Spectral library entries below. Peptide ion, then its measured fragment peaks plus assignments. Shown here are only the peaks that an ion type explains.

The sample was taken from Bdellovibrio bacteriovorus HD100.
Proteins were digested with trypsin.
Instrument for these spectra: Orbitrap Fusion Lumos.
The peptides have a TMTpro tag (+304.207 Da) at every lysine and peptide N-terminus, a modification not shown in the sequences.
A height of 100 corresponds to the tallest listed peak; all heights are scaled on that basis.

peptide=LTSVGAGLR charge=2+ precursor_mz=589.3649
271.176 20 y2-NH3
299.170 14 internal GAGL
305.214 45 whole tag
328.197 37 y3-NH3
345.224 14 y3
390.303 30 a1
399.236 14 y4-NH3
416.260 8 y4
418.297 86 b1
456.256 25 y5-NH3
473.282 26 y5
519.345 23 b2
572.352 18 y6
580.357 22 precursor-H2O^2
606.378 53 b3
659.385 32 y7
677.451 8 a4
687.433 13 b4-H2O
705.444 43 b4
760.430 100 y8
762.466 61 b5
815.489 7 b6-H2O
833.506 47 b6
890.526 89 b7
Est. probability: 99%

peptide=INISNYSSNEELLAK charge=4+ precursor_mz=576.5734
136.076 27 Imm-Y
202.082 6 internal SN
244.093 7 internal NE
259.092 6 internal EE
305.214 11 whole tag
331.125 6 internal SNE
365.146 5 internal SNY
418.158 5 internal SSNE
418.298 23 b1
451.320 92 y1
522.356 100 y2
532.341 83 b2
617.428 9 a3
635.444 29 y3
645.425 44 b3
714.449 6 b4-H2O
732.456 11 b4
748.524 9 y4
846.500 30 b5
1009.563 13 b6
1096.595 7 b7
Est. probability: 99%

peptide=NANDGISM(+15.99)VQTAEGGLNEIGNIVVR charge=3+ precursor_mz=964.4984
175.119 23 y1
230.112 11 internal QT
235.074 21 internal SM(+15.99)
274.187 15 y2
285.155 9 internal GLN
373.254 17 y3
419.257 19 b1
486.341 9 y4
490.291 9 b2
604.336 23 b3
657.402 51 y6
719.361 44 b4
770.486 30 y7
776.383 67 b5
861.474 24 a6
889.465 100 b6
899.532 11 y8
958.491 17 y18^2
976.501 29 b7
996.535 8 y9-NH3
1013.571 44 y9
1105.522 13 b8-H2O
1123.537 18 b8
1124.541 22 b8 M+1
1126.657 10 y10
1127.661 10 y10 M+1
1183.672 22 y11
1222.600 22 b9
1240.702 51 y12
1241.699 59 y12 M+1
1352.712 21 y13-NH3
1369.736 24 y13
1370.744 31 y13 M+1
1440.772 21 y14
1441.775 32 y14 M+1
1541.829 19 y15
1542.821 32 y15 M+1
1652.839 9 y16-NH3
Est. probability: 99%